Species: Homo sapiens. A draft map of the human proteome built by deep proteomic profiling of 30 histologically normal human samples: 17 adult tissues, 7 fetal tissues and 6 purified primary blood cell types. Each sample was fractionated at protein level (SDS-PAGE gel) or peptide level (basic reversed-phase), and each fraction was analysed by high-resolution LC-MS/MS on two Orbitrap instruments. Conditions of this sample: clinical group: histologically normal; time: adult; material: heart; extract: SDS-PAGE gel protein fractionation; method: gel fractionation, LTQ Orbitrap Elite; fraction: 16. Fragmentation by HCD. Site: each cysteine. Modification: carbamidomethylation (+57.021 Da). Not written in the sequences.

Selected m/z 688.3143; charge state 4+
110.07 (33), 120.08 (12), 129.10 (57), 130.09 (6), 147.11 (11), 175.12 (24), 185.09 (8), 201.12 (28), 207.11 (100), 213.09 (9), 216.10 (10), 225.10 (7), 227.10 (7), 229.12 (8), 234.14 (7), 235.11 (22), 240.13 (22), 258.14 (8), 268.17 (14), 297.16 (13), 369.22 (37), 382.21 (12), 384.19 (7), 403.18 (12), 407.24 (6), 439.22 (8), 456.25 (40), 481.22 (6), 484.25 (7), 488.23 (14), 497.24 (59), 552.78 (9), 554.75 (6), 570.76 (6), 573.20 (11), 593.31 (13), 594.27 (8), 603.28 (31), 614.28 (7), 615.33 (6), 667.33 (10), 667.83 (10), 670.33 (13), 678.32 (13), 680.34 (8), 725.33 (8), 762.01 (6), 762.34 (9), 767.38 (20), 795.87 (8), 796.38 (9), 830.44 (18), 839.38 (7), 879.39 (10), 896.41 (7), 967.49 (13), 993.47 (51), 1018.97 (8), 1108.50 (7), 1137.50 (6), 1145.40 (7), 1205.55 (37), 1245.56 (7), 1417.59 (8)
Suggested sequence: SFSQQHSETQGAEKPDPESSHSPPR [99%]
Modifications: none; Chemical formula: C114H172N36O44; Share of listed intensity explained: 68%; Bond coverage: 14 of 24; Source protein: Ubiquinone biosynthesis protein COQ9, mitochondrial (COQ9, O75208); Residues: 57-81; Residues whose order the peaks leave open: S1-F2, S3-Q10, G11-A12
Peak assignments:
110.07 33 imm. H
120.08 12 imm. F
129.10 57 unassigned
130.09 6 unassigned
147.11 11 unassigned
175.12 24 y1
185.09 8 internal SP
201.12 28 unassigned
207.11 100 a2
213.09 9 internal PD
216.10 10 internal SQ
225.10 7 internal HS
227.10 7 internal PE
229.12 8 unassigned
234.14 7 unassigned
235.11 22 b2
240.13 22 internal EK-H2O
258.14 8 internal EK
268.17 14 unassigned
297.16 13 y5^2+
369.22 37 y3
382.21 12 unassigned
384.19 7 y7^2+
403.18 12 unassigned
407.24 6 unassigned
439.22 8 unassigned
456.25 40 y4
481.22 6 internal SQQH
484.25 7 unassigned
488.23 14 y13^3+
497.24 59 y9^2+
552.78 9 unassigned
554.75 6 y10^2+
570.76 6 unassigned
573.20 11 unassigned
593.31 13 y5
594.27 8 y11-H2O^2+
603.28 31 y11^2+
614.28 7 unassigned
615.33 6 unassigned
667.33 10 y12^2+
667.83 10 y12^2+ M+1
670.33 13 unassigned
678.32 13 unassigned
680.34 8 y6
725.33 8 unassigned
762.01 6 unassigned
762.34 9 unassigned
767.38 20 y7
795.87 8 y15^2+
796.38 9 y15^2+ M+1
830.44 18 unassigned
839.38 7 y23^3+
879.39 10 b16^2+
896.41 7 y8
967.49 13 unassigned
993.47 51 y9
1018.97 8 unassigned
1108.50 7 y10
1137.50 6 unassigned
1145.40 7 unassigned
1205.55 37 y11
1245.56 7 unassigned
1417.59 8 b13